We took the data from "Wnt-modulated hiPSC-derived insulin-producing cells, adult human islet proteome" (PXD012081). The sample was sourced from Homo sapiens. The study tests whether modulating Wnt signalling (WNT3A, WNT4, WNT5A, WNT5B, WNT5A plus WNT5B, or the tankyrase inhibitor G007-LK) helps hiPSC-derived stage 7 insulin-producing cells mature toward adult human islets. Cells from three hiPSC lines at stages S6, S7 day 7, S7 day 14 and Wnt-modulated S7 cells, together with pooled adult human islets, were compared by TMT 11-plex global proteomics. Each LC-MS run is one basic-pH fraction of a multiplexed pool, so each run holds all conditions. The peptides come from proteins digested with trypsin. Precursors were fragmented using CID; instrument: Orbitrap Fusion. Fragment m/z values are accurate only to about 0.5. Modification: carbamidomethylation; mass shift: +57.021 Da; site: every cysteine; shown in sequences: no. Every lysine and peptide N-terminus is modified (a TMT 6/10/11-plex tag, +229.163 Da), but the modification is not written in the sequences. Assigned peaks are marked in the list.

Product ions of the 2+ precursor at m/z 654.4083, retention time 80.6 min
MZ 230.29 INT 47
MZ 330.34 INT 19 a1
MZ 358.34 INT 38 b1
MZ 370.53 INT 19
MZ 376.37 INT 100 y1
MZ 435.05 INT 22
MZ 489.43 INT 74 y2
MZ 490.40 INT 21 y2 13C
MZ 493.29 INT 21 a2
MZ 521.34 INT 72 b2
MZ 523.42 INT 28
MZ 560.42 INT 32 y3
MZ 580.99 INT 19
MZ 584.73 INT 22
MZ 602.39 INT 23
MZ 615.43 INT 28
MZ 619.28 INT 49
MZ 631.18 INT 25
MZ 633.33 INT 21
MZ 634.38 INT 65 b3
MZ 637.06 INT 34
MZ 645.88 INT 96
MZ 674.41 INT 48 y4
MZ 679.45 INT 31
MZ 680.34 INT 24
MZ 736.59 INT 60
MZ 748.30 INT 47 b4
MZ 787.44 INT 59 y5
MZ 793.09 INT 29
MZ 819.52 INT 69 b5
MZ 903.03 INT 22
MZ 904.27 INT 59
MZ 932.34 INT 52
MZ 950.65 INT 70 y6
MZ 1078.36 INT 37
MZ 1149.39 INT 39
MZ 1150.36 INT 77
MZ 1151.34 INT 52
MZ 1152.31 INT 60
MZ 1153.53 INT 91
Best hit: QYINAIK - 65% or GAYLNALK - 25%